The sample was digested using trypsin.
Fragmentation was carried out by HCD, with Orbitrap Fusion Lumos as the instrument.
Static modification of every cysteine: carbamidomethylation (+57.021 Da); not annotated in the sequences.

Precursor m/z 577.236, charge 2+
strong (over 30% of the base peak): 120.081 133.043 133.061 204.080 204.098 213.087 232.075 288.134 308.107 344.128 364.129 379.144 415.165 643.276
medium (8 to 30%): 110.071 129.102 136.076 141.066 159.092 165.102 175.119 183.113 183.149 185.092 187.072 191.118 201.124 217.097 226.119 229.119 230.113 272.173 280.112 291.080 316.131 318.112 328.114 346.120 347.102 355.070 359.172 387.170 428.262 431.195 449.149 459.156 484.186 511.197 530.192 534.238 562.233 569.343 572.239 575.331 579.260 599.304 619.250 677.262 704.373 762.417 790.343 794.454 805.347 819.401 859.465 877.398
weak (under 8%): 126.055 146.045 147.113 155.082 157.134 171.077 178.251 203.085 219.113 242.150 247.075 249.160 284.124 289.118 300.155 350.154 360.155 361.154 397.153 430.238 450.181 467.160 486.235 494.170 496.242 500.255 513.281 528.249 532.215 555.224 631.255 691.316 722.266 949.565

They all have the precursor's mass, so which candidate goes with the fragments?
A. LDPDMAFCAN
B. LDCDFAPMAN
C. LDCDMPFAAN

LDPDMAFCAN, option A.

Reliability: 0.99
Peak assignments:
mz,ion
133.06,y_1
204.10,y_2
364.13,y_3
511.20,y_4
229.12,b_2
572.24,b_5
643.28,b_6
790.34,b_7
187.07,y_2-NH3
346.12,y_3-H2O
347.10,y_3-NH3
494.17,y_4-NH3
201.12,a_2
318.11,internal-DMA
328.11,internal-DPD
344.13,internal-PDM
350.15,internal-MAF
379.14,internal-AFC
415.17,internal-PDMA
450.18,internal-AFCA
459.16,internal-DPDM
562.23,internal-PDMAF
722.27,internal-PDMAFC
120.08,imm(F)
133.04,imm(C(cam))